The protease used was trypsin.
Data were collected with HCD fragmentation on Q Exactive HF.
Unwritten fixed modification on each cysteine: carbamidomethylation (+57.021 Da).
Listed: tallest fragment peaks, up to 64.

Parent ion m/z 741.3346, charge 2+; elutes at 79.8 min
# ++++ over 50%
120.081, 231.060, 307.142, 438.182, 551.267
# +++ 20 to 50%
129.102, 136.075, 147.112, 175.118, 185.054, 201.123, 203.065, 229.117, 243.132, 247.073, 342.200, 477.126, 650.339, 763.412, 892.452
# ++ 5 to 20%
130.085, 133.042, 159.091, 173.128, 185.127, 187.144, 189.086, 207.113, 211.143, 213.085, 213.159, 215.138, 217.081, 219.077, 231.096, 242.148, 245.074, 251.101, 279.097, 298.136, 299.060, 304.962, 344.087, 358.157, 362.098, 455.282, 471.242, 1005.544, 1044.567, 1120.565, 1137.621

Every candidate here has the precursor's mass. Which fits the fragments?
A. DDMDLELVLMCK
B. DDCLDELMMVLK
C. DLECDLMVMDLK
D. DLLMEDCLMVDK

Option A. Ion types: b and y; matched: 12 for A, 2 for B, 3 for C and 3 for D.

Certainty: 99%
Fragment assignments:
147.112	y1
307.142	y2
438.182	y3
551.267	y4
650.339	y5
763.412	y6
892.452	y7
1005.544	y8
1120.565	y9
231.060	b2
362.098	b3
477.126	b4
129.102	y1-18
130.085	y1-17
344.087	b3-18
203.065	a2
201.123	int DL-28
213.159	int LV
215.138	int LE-28
219.077	int DM-28
229.117	int DL
243.132	int LE
247.073	int DM
342.200	int ELV
358.157	int DLE
455.282	int LELV
471.242	int DLEL
133.042	immonium C(cam)